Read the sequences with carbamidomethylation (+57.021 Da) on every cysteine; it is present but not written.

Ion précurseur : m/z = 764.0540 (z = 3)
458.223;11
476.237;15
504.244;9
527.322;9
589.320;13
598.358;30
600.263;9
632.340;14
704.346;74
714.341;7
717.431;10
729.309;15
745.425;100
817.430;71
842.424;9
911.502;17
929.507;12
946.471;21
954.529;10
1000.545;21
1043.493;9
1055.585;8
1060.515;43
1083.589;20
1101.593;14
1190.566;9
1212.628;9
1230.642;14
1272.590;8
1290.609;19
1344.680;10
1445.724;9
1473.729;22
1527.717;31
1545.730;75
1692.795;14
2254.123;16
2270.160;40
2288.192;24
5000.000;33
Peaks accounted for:
458.223,y4-H2O
476.237,y4
527.322,b5
589.320,y5
598.358,b6
600.263,int. PSATEN
704.346,y6
717.431,a7
745.425,b7
817.430,y7
842.424,b16-H2O(2+)
911.502,b9-H2O
929.507,b9
946.471,y8
1000.545,b10
1043.493,y9-NH3
1060.515,y9
1083.589,b11-H2O
1101.593,b11
1212.628,b12-H2O
1230.642,b12
1272.590,y11-H2O
1290.609,y11
1344.680,b13
1445.724,a14
1473.729,b14
1527.717,y14-H2O
1545.730,y14
1692.795,y15
Sequences that fit:
  LKGDIAFPSATENEIDIEEAK, low, 50%
  LKGDIAFPSATENEIDLEEAK, low, 50%
I/L variants: identical fragment masses.
Precursor neutral mass: 2289.140 Da

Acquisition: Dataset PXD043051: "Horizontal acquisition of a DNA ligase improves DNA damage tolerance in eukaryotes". The sample was sourced from Adineta vaga. Recorded for this sample: material: whole animal soluble protein extract. Protease used: trypsin. Acquisition instrument: timsTOF Pro.